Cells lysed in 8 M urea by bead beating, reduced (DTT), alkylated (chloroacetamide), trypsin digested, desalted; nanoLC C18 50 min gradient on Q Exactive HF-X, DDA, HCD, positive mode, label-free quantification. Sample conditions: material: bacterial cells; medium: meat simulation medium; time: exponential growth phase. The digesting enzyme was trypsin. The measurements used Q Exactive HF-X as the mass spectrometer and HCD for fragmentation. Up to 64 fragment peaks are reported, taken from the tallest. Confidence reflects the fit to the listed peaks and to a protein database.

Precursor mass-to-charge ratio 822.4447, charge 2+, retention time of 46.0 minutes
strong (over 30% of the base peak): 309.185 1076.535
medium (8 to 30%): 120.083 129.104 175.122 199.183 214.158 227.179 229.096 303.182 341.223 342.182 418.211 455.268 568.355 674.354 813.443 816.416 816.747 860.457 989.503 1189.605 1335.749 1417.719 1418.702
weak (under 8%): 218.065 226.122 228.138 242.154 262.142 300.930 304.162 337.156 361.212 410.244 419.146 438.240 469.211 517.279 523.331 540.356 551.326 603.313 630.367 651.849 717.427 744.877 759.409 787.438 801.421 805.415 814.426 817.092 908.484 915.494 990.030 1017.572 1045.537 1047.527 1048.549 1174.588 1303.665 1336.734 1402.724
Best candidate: IINNISETEIVDGAR
Certainty: 0.99
Modified residues: none
Share of listed intensity explained: 47%
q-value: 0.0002
Organism: Carnobacterium maltaromaticum
Ion assignments:
175.122: y1
199.183: a2
227.179: b2
228.138: internal-IN
229.096: internal-NN
303.182: y3
341.223: b3
342.182: internal-INN
418.211: y4
438.240: b4-NH3
455.268: b4
517.279: y5
540.356: a5
551.326: b5-NH3
568.355: b5
630.367: y6
759.409: y7
813.443: prec-H2O²⁺
860.457: y8
989.503: y9
1076.535: y10
1303.665: y12
1417.719: y13